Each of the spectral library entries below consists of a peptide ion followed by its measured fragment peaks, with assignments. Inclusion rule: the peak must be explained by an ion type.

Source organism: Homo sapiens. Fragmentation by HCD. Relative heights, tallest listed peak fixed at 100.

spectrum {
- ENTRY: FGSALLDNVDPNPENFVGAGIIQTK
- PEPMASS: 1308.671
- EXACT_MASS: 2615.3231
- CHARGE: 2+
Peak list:
	120.081,12% [immonium F]
	129.103,11% [y1-H2O+]
	248.160,12% [y2+]
	274.119,6% [b3-H2O+]
	329.145,6% [internal DNV]
	329.182,13% [internal GSAL]
	345.157,12% [b4-H2O+]
	359.193,13% [y3-NH3+]
	363.167,21% [b4+]
	376.219,12% [y3+]
	448.256,24% [a5+]
	458.238,9% [b5-H2O+]
	476.250,26% [b5+]
	489.303,29% [y4+]
	561.343,7% [a6+]
	571.324,8% [b6-H2O+]
	589.335,10% [b6+]
	659.411,37% [y6+]
	704.359,12% [b7+]
	730.446,8% [y7+]
	787.467,84% [y8+]
	801.382,10% [b8-NH3+]
	886.534,26% [y9+]
	900.448,9% [b9-NH3+]
	917.466,26% [b9+]
	1032.499,27% [b10+]
	1033.608,13% [y10+]
	1147.655,9% [y11+]
	1373.739,58% [y13+]
	1487.772,7% [y14+]
	1567.828,10% [y15-NH3+]
	1584.833,100% [y15+]
	1699.856,34% [y16+]
}
Conf.: 0.99

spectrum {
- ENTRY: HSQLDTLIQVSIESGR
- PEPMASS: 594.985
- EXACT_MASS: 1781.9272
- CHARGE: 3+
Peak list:
	110.072,15% [immonium H]
	158.093,9% [y1-NH3+]
	173.129,8% [internal SI-CO]
	175.119,18% [y1+]
	201.124,25% [internal SI]
	229.118,6% [internal LD]
	232.140,7% [y2+]
	242.150,17% [internal QL]
	319.174,28% [y3+]
	341.661,6% [b6++]
	389.202,11% [b7-H2O++]
	398.205,6% [b7++]
	429.233,8% [y8-H2O++]
	448.218,35% [y4+]
	561.301,26% [y5+]
	581.271,9% [b5+]
	648.333,100% [y6+]
	664.307,26% [b6-H2O+]
	682.318,31% [b6+]
	729.392,6% [y7-H2O+]
	747.403,52% [y7+]
	777.390,29% [b7-H2O+]
	795.397,59% [b7+]
	858.440,11% [y8-NH3+]
	875.455,22% [y8+]
	908.484,17% [b8+]
}
Conf.: 0.99

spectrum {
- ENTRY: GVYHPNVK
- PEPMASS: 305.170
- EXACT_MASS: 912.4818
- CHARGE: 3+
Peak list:
	110.073,32% [immonium H]
	129.103,100% [a2+]
	130.087,9% [y1-NH3+]
	136.077,20% [immonium Y]
	147.114,10% [y1+]
	157.098,7% [b2+]
	184.109,3% [internal PN-CO]
	212.105,48% [internal PN]
	228.172,4% [y2-H2O+]
	229.143,2% [y4++]
	235.120,4% [internal HP]
	246.183,16% [y2+]
	273.137,26% [internal YH-CO]
	297.674,17% [y5++]
	301.132,72% [internal YH]
	311.173,25% [internal PNV]
	343.200,7% [y3-NH3+]
	360.226,11% [y3+]
	379.208,6% [y6++]
	439.269,3% [y4-H2O+]
	440.254,4% [y4-NH3+]
	448.233,2% [internal HPNV]
	457.281,84% [y4+]
}
Conf.: 0.99

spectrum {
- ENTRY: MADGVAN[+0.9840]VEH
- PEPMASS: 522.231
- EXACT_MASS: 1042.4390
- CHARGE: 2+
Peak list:
	110.072,45% [immonium H]
	156.078,100% [y1+]
	175.091,90% [a2+]
	187.073,7% [internal AD]
	203.086,46% [b2+]
	267.110,29% [y2-H2O+]
	272.126,23% [internal DGV]
	285.121,27% [y2+]
	286.143,5% [internal VAN[+0.9840]]
	318.116,12% [b3+]
	343.164,21% [internal ADGV]
	384.191,20% [y3+]
	412.187,5% [y8-H2O++]
	499.216,20% [y4+]
	570.256,77% [y5+]
	726.348,24% [y7+]
	912.412,29% [y9+]
}
Conf.: 0.99